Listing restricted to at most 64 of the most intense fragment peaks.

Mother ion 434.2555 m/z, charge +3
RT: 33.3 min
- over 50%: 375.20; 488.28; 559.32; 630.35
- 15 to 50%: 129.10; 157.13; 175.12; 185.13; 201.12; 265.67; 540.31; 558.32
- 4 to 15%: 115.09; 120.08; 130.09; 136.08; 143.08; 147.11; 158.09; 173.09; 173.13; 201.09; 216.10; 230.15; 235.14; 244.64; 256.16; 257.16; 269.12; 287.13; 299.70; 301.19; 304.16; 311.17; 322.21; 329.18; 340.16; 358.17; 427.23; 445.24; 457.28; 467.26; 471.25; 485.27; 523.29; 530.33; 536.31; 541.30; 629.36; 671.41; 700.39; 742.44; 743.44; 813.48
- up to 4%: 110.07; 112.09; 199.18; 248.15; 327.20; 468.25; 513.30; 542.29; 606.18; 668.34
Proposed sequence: TKQSLIAAIAER
Probability: 98%
Other contenders: n/a
Modified residues: none
Error: -4.9 ppm
Share of listed intensity explained: 79%
Bonds covered: 9 of 11
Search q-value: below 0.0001
Neutral mass: 1299.745 Da
Fragment ions: 112.09 = immonium R-NH3, 115.09 = AA-CO internal, 143.08 = AA internal, 157.13 = IA-CO internal, 158.09 = y1-NH3, 173.09 = AE-CO internal, 173.13 = SL-CO internal, 175.12 = y1, 185.13 = IA internal, 201.09 = AE internal, 201.12 = SL internal, 216.10 = QS internal, 230.15 = b2, 244.64 = y4²⁺, 256.16 = IAA internal, 257.16 = KQ internal, 287.13 = y2-NH3, 304.16 = y2, 311.17 = QSL-H2O internal, 327.20 = b6-H2O²⁺, 329.18 = QSL internal, 375.20 = y3, 427.23 = b4-H2O, 445.24 = b4, 457.28 = KQSL internal, 488.28 = y4, 530.33 = a5, 536.31 = y10²⁺, 540.31 = b5-H2O, 542.29 = y5-NH3, 558.32 = b5, 559.32 = y5, 630.35 = y6, 671.41 = b6, 742.44 = b7, 743.44 = y7, 813.48 = b8

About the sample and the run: The peptides come from proteins digested with trypsin. These are HCD spectra acquired on Orbitrap Exploris 480.